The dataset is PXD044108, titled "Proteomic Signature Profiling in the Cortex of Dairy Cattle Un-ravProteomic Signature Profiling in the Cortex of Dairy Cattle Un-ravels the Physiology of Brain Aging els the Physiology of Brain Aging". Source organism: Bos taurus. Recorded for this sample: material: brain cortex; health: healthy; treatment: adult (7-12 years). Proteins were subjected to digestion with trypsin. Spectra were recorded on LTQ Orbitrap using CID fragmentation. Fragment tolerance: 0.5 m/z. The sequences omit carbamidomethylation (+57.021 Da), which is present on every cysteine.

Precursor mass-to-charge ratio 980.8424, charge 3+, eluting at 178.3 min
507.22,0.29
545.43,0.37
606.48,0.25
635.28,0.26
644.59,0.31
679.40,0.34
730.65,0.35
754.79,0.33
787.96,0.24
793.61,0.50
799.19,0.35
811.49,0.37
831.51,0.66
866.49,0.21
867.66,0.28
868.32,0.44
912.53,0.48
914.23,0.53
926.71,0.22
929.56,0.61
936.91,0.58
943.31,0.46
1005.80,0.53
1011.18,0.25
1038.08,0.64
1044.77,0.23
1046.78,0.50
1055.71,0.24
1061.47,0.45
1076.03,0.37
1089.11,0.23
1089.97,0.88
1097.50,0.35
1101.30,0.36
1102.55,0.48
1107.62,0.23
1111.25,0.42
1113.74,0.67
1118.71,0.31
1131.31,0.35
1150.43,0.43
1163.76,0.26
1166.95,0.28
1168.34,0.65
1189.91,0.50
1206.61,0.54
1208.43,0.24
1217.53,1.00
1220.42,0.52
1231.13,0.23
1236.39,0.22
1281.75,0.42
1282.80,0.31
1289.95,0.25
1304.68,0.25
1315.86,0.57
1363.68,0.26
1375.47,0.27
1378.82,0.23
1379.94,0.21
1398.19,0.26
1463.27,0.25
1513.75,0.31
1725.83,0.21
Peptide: YASILMGISNGVGTLSGMVCPIIVGAMTK (moderate); else YASILMGISNGVGTLSGMVCPLIVGAMTK (very weak)
Ions assigned for the leading candidate:
y5	507.22
y6	606.48
b6	679.40
b15-H2O^2+	730.65
b17^2+	811.49
y17^2+	868.32
b19^2+	926.71
y9	929.56
y21^2+	1046.78
y10	1089.97
b11	1107.62
b23^2+	1168.34
b12	1206.61
b26^2+	1281.75
b28^2+	1398.19